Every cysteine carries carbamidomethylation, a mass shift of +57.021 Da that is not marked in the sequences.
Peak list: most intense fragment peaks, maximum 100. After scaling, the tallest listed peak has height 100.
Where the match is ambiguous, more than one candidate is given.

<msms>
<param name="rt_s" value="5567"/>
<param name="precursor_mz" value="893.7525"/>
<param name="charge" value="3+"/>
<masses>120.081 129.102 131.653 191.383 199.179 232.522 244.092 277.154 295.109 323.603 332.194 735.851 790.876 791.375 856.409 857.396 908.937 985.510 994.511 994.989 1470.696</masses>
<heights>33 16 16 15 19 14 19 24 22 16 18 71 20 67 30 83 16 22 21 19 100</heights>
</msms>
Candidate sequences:
1. GGETSEMYLIQPDSSVKPYRVYC (0.60)
Observed mass: 2678.236 Da
Marked peaks: 857.396 y6; 985.510 y7; 1470.696 y12; 735.851 y12++; 994.511 y16++; 244.092 b3; 790.876 y13-H2O++; 791.375 y13-NH3++; 277.154 int YL; 295.109 int MY

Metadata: The sample analysed here came from Homo sapiens. Sample conditions: material: L-PRF conditioned medium; extract: conditioned medium, 3 kDa ultrafiltration. The digest was prepared with trypsin. Peptides were fragmented with HCD and the spectra were recorded on LTQ Orbitrap Elite.